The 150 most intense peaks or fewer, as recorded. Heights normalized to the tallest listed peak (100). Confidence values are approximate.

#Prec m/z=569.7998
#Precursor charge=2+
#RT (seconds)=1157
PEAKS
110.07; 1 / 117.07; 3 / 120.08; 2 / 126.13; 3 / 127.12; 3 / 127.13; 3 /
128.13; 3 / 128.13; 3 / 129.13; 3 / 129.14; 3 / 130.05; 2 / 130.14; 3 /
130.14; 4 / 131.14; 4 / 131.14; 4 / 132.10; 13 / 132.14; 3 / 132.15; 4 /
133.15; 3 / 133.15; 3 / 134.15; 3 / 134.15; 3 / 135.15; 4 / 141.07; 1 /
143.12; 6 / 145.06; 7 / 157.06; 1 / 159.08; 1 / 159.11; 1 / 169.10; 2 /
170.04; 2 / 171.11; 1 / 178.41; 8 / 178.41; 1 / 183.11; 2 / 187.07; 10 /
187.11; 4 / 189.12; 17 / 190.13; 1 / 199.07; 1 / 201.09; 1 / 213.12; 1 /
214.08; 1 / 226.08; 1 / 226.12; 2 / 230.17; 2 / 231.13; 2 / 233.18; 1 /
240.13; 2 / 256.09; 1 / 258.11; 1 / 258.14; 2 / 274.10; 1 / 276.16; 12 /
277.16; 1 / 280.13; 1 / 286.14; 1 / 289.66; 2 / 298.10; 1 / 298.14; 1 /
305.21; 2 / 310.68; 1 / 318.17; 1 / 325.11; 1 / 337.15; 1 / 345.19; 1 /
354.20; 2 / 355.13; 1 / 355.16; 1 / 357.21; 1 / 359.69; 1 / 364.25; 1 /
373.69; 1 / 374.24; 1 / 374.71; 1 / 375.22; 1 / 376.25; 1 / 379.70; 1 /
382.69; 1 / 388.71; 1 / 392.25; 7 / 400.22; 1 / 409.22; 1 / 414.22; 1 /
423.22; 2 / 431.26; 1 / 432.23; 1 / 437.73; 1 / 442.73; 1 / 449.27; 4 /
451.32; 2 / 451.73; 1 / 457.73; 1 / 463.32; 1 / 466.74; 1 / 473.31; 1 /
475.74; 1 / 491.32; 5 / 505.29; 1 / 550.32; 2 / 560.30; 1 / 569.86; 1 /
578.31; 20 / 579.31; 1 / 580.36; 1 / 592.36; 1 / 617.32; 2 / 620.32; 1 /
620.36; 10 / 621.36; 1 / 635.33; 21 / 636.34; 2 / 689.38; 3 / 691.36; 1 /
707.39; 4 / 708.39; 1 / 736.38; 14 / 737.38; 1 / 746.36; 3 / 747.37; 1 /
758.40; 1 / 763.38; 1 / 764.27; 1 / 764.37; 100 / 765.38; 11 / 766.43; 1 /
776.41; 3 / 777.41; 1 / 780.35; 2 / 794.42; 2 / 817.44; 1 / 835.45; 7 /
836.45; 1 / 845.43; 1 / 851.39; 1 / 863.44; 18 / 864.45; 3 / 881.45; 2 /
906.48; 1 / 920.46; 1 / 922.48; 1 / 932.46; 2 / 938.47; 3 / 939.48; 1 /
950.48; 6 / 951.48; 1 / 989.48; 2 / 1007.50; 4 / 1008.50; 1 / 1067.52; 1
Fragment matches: 189.12 y2; 276.16 y3; 375.22 y4; 392.25 b1; 449.27 b2; 578.31 b3; 635.33 b4; 764.37 b5; 863.44 b6; 950.48 b7; 1007.50 b8; 171.11 y2-H2O; 258.14 y3-H2O; 357.21 y4-H2O; 431.26 b2-H2O; 560.30 b3-H2O; 617.32 b4-H2O; 746.36 b5-H2O; 845.43 b6-H2O; 932.46 b7-H2O; 989.48 b8-H2O; 364.25 a1; 550.32 a3; 736.38 a5; 835.45 a6; 922.48 a7; 117.07 int SG-CO; 145.06 int SG; 159.08 int GE-CO; 159.11 int VS-CO; 169.10 int VS-H2O; 187.07 int GE; 187.11 int VS; 286.14 int GEV; 305.21 tag ion; 126.13 tag reporter; 127.12 tag reporter; 127.13 tag reporter; 128.13 tag reporter; 128.13 tag reporter; 129.13 tag reporter; 129.14 tag reporter; 130.14 tag reporter; 130.14 tag reporter; 131.14 tag reporter; 131.14 tag reporter; 132.14 tag reporter; 132.15 tag reporter; 133.15 tag reporter; 133.15 tag reporter; 134.15 tag reporter; 134.15 tag reporter; 135.15 tag reporter; 190.13 y2 isotope; 277.16 y3 isotope; 579.31 b3 isotope; 636.34 b4 isotope; 737.38 a5 isotope; 747.37 b5-H2O isotope; 765.38 b5 isotope; 836.45 a6 isotope; 864.45 b6 isotope; 951.48 b7 isotope; 1008.50 b8 isotope
ID: [TMTpro]-SGEGEVSGL
How sure: almost certain, 99%
Modified residues: a TMTpro tag on the N-terminus; Elemental formula: C41[13C]7H80N10[15N]2O19; Calculated mass: 1137.5838 Da; Bond coverage: 8 of 8; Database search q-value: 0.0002; Species: Homo sapiens; Specificity: one end was not made by the enzyme

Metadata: Species sampled: Homo sapiens. Conditions of this sample: strain: HCT116; material: cell lysate; extract: soluble fraction after 48-58 °C heat gradient; multiplexed treatments: water control, O-acetyl-ADP-ribose, ADP-ribose, nicotinamide, NAD, AMP (1 mM each). Peptides were generated by digestion with trypsin. Setup: Orbitrap Fusion Lumos, HCD.